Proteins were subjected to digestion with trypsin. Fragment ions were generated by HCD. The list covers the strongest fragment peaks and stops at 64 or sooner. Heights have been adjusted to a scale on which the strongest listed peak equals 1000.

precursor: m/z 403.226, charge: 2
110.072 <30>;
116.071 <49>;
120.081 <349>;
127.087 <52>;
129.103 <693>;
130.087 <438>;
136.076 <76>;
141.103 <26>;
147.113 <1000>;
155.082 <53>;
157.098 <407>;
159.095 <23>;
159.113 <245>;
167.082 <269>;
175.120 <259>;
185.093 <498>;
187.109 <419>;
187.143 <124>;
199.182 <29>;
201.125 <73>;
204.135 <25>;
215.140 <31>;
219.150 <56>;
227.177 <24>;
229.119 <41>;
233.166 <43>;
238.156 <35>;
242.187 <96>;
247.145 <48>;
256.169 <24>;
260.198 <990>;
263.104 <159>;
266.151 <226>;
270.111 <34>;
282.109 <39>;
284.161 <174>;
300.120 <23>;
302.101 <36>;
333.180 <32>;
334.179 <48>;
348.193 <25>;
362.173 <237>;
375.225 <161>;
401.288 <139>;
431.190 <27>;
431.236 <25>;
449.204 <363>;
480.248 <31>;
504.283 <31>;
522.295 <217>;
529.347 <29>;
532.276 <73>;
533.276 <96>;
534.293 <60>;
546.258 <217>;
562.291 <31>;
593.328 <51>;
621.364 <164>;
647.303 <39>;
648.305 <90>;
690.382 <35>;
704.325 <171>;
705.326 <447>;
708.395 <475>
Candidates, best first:
1) PSVFDIK - 99%
PTMs: none
Intensity explained: 77%
Bond coverage: 6 of 6
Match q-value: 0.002
Termini: one end was not made by the enzyme
Order not fixed by the main ion series: none
Ions assigned: y(1) 147.113; y(2) 260.198; y(1)-H2O 129.103; b(2) 185.093; y(6) 708.395; y(1)-NH3 130.087; int SV 187.109; a(2) 157.098; int SVFD 449.204; immonium F 120.081; b(2)-H2O 167.082; int SV-CO 159.113; int VFD 362.173; b(3)-H2O 266.151; y(4) 522.295; b(5) 546.258; b(3) 284.161; y(5) 621.364; y(3) 375.225; int FD 263.104; y(2)-H2O 242.187; int DI-CO 201.125; int VF-CO 219.150; int SVF 334.179; int VF 247.145; int DI 229.119; y(6)-H2O 690.382; y(4)-H2O 504.283; a(3) 256.169